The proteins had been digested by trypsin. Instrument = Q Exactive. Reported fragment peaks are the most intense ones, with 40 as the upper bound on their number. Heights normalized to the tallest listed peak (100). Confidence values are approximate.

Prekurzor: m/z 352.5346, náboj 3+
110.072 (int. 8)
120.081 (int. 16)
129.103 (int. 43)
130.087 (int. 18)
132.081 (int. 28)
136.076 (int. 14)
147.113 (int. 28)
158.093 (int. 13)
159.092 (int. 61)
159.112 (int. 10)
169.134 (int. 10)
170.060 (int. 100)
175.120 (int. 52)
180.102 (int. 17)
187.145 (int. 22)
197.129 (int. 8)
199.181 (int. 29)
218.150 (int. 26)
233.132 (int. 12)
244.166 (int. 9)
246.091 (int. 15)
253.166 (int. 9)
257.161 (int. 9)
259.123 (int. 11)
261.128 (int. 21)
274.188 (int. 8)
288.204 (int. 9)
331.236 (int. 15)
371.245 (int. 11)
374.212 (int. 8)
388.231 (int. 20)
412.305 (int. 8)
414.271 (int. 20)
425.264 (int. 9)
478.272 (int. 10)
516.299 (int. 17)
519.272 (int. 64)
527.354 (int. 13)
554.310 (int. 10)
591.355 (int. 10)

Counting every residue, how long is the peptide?
9 residues.

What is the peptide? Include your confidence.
{"TLSSLEHIR": 0.98}

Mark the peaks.
m/z 175.12: y1
m/z 288.20: y2
m/z 425.26: y3
m/z 554.31: y4
m/z 158.09: y1-NH3
m/z 197.13: b2-H2O
m/z 187.15: a2
m/z 110.07: Imm-H

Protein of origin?
DNA topoisomerase (ATP-hydrolyzing) (FUT82_15200, A0AAE6IVP2, Treponema phagedenis), residues 14 to 22; it is shared, with other genes numbering 4.

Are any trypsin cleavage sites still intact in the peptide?
No missed cleavages.